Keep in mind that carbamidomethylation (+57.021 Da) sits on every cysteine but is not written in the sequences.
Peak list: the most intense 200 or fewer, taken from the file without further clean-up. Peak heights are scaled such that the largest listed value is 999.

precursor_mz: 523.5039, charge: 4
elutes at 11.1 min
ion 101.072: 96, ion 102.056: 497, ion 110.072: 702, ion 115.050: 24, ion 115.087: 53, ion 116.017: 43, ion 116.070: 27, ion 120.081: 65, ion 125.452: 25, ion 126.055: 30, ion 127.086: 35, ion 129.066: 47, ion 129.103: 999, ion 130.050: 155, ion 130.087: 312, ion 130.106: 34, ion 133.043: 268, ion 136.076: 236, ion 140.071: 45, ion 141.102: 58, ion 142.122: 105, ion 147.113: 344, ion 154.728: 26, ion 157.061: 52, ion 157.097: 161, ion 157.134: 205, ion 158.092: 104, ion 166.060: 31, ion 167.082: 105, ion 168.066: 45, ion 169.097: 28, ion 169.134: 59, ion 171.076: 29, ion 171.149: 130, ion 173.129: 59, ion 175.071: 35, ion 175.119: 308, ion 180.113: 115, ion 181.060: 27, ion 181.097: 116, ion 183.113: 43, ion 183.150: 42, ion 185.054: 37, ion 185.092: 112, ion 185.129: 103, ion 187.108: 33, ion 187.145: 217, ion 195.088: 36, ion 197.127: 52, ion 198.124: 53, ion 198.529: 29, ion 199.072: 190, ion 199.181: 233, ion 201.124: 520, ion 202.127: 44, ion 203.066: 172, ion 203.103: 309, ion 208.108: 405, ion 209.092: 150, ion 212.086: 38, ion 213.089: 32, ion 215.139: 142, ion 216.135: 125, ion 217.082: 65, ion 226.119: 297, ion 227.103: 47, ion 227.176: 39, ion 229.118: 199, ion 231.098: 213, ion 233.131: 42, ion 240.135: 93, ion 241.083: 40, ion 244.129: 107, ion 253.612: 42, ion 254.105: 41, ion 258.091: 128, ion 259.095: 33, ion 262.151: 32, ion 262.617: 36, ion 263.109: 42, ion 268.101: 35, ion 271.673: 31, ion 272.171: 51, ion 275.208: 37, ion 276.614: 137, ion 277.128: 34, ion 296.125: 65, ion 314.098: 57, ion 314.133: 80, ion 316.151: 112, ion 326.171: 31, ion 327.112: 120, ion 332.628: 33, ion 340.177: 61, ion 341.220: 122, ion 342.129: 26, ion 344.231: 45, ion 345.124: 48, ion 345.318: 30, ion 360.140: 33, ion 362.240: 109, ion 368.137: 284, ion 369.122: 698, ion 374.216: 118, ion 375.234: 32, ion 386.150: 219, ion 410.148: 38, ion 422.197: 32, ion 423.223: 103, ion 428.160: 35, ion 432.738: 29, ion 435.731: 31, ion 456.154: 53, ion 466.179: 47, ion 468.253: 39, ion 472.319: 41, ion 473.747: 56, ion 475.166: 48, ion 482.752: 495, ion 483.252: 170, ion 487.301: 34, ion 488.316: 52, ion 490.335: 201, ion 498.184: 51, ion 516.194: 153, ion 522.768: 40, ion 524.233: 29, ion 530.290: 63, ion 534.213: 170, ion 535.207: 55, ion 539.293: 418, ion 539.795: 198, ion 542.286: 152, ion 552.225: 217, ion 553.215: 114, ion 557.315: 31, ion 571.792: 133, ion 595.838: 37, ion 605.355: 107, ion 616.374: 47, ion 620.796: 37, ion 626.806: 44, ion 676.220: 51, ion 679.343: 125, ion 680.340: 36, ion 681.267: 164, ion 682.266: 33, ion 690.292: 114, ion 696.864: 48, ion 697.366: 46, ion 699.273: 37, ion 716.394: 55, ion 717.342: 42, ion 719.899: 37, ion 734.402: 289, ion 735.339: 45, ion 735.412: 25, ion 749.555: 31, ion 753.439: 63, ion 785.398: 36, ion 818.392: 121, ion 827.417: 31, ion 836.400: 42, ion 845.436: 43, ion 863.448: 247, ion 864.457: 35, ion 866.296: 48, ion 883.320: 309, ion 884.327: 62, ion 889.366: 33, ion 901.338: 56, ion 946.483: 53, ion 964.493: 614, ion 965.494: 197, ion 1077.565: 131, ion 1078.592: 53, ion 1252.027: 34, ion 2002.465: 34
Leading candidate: QPCPSESDIITEEDKSKK
How sure: near certain
Mods: only the fixed ones
Elemental formula: C86H143N23O35S
Backbone bonds with an ion: 13 of 17
Measured neutral mass: 2089.986 Da
Order taken from the database: Q1-P2, P4-E6, S7-D8
Peaks accounted for: 101.072 -> a1+, 102.056 -> immonium E, 129.103 -> y1-H2O+, 130.087 -> y1-NH3+, 130.106 -> y1-H2O+ isotope, 133.043 -> immonium C(cam), 147.113 -> y1+, 198.124 -> a2+, 208.108 -> b2-H2O+, 209.092 -> b2-NH3+, 226.119 -> b2+, 275.208 -> y2+, 296.125 -> internal-PSE-H2O, 314.133 -> internal-PSE, 316.151 -> internal-SDI, 327.112 -> internal-CPS-H2O, 342.129 -> internal-TEE-H2O, 344.231 -> y3-H2O+, 345.124 -> internal-CPS, 360.140 -> internal-TEE, 362.240 -> y3+, 368.137 -> b3-H2O+, 369.122 -> b3-NH3+, 386.150 -> b3+, 423.223 -> y7-H2O++, 466.179 -> b4-NH3+, 472.319 -> y4-H2O+, 473.747 -> y8-H2O++, 475.166 -> internal-TEED, 482.752 -> y8++, 483.252 -> y8++ isotope, 490.335 -> y4+, 516.194 -> internal-PSESD, 530.290 -> y9-H2O++, 539.293 -> y9++, 539.795 -> y9++ isotope, 552.225 -> b5-H2O+, 595.838 -> y10++, 605.355 -> y5+, 681.267 -> b6-H2O+, 682.266 -> b6-H2O+ isotope, 696.864 -> y12++, 697.366 -> y12++ isotope, 699.273 -> b6+, 716.394 -> y6-H2O+, 734.402 -> y6+, 735.412 -> y6+ isotope, 845.436 -> y7-H2O+, 863.448 -> y7+, 864.457 -> y7+ isotope, 883.320 -> b8-H2O+, 884.327 -> b8-H2O+ isotope, 901.338 -> b8+, 946.483 -> y8-H2O+, 964.493 -> y8+, 965.494 -> y8+ isotope

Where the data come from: Source organism: Homo sapiens. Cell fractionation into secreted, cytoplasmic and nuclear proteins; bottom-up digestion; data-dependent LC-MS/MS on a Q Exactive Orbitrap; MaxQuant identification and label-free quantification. The proteins underwent trypsin digestion. Fragmentation technique: HCD.